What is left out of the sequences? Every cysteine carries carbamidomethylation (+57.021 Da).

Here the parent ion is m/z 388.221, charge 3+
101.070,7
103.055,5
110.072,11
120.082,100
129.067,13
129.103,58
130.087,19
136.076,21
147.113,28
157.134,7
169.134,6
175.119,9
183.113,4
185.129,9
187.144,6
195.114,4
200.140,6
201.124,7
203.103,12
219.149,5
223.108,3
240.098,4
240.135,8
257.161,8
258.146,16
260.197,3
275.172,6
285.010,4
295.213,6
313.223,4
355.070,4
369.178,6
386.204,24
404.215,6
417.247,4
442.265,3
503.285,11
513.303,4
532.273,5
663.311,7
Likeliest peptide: AKLAEFVEQK - almost certain
Elemental formula: C53H87N13O16
Theoretical neutral mass: 1161.6394 Da
Share of listed intensity explained: 69%
Precursor neutral mass: 1161.641 Da
Order taken from the database: A1-K2, A4-E5
Peak labels:
101.07 → Imm-Q
120.08 → Imm-F
129.10 → y1-H2O
130.09 → y1-NH3
147.11 → y1
157.13 → internal LA-CO
183.11 → b2-NH3
185.13 → internal LA
200.14 → b2
257.16 → y2-H2O
258.15 → y2-NH3
275.17 → y2
295.21 → b3-H2O
313.22 → b3
386.20 → y3-H2O
404.22 → y3
442.27 → internal KLAE
503.29 → y4
513.30 → b5

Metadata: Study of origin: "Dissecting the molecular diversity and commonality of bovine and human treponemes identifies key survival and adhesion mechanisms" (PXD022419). Recorded for this sample: material: cell pellet. The digestion used trypsin. Source instrument: Q Exactive.